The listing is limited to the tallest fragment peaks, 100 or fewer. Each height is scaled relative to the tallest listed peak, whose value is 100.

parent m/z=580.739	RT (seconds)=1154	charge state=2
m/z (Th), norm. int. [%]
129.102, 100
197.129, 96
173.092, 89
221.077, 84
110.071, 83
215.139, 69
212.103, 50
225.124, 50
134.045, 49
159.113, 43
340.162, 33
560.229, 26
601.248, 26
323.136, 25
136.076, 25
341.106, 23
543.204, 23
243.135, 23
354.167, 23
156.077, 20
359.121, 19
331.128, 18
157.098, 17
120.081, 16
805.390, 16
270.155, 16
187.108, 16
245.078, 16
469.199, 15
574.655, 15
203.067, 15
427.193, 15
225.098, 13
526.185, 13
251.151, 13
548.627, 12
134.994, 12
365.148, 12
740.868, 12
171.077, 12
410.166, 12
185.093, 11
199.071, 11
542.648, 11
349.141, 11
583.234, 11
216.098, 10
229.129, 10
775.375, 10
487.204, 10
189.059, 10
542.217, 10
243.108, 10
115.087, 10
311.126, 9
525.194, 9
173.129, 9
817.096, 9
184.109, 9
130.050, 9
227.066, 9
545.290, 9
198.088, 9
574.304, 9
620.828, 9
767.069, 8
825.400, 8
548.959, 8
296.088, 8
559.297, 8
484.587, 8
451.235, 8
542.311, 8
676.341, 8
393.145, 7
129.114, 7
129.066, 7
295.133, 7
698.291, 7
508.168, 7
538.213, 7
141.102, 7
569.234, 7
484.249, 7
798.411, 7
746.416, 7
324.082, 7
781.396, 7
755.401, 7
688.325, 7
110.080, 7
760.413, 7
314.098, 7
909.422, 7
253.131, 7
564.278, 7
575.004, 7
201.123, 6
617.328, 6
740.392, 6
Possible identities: {"ELEDNPNQSD": "very high, 99%"}
Calculated monoisotopic mass: 1159.4629 Da | Protein match: Casein kinase II subunit beta (CSNK2B, P67870) | Species: Homo sapiens
Explained peaks: y1 at 134.045, y2 at 221.077, y3 at 349.141, y5 at 560.229, b2 at 243.135, b4 at 487.204, b5 at 601.248, b6 at 698.291, y2-H2O at 203.067, y3-H2O at 331.128, y5-H2O at 542.217, y5-NH3 at 543.204, b2-H2O at 225.124, b3-H2O at 354.167, b4-H2O at 469.199, b5-H2O at 583.234, a2 at 215.139, internal PNQ at 340.162, internal EDN at 359.121, internal PNQS at 427.193

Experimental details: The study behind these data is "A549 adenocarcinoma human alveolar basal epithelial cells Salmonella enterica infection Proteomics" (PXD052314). The study's record names Escherichia coli and Homo sapiens. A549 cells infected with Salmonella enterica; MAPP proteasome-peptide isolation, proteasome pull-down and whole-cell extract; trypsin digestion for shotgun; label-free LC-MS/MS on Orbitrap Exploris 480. Note that the peptides were measured with no protease digestion. Recorded with HCD fragmentation (instrument: Orbitrap Exploris 480).